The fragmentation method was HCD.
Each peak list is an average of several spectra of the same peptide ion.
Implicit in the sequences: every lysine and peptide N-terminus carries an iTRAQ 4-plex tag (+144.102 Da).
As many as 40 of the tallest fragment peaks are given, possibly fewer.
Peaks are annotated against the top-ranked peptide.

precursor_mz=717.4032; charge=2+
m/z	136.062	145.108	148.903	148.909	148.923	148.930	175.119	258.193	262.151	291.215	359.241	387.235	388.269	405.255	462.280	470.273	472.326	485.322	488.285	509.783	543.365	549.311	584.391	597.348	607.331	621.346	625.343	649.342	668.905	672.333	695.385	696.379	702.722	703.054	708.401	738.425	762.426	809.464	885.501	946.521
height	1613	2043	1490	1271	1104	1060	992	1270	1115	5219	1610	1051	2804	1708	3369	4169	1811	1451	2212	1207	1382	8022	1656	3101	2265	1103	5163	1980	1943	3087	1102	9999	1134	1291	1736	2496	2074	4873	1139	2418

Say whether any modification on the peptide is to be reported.
No, nothing to report.

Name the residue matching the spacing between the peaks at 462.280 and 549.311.
The match is serine (S): gap 87.031, residue mass 87.032.

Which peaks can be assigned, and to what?
y5 at 696.379, y4 at 549.311, y1 at 291.215, b4 at 625.343, y6 at 809.464, b3-18 at 470.273, y3 at 462.280, a4 at 597.348, b5 at 738.425, y7 at 946.521, b4-18 at 607.331, b3 at 488.285, whole tag at 145.108, precursor-18^2+ at 708.401, y2 at 405.255, a2 at 359.241, b1 at 258.193, b6 at 885.501, b2 at 387.235

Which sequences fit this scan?
LETHLFSGNK
Confidence in the match: 99%

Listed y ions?
y1, y2, y3, y4, y5, y6 and y7.

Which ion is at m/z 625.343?
m/z 625.343 is b4: the first 4 residues (LETH), charge 1+.

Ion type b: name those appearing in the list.
b1, b2, b3, b4, b5 and b6.